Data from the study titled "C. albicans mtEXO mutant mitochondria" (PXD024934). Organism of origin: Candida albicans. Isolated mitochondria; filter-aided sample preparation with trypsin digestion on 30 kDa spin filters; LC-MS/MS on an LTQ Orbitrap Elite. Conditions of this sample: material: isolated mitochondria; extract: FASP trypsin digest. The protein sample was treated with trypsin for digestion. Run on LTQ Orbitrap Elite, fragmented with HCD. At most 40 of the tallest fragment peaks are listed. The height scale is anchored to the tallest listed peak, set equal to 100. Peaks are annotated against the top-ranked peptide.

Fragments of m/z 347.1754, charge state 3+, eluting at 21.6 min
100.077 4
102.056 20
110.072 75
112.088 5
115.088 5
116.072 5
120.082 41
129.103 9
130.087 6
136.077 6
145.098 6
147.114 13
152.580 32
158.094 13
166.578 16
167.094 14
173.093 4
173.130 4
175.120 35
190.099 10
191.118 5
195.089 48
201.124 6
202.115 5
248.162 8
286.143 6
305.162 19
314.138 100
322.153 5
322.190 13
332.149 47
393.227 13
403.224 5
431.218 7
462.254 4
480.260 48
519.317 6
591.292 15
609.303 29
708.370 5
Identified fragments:
| m/z | ion |
|---|---|
| 102.06 | Imm-E |
| 110.07 | Imm-H |
| 112.09 | Imm-R-NH3 |
| 120.08 | Imm-F |
| 158.09 | y1-NH3 |
| 166.58 | b3++ |
| 167.09 | a2 |
| 175.12 | y1 |
| 195.09 | b2 |
| 305.16 | y2-NH3 |
| 314.14 | b3-H2O |
| 322.19 | y2 |
| 332.15 | b3 |
| 393.23 | y3 |
| 403.22 | a4 |
| 431.22 | b4 |
| 480.26 | y4 |
| 591.29 | y5-H2O |
| 609.30 | y5 |
| 708.37 | y6 |
Peptide call: HGHVESAFR
Assignment confidence: 99%
Modifications: none | Calculated mass: 1038.4995 Da | Precursor mass error: +4.7 ppm | Matched intensity: 79% | Bonds covered: 7 of 8 | Protein match: Chs4p (CHS4, A0A1D8PK97) | Taxon: Candida albicans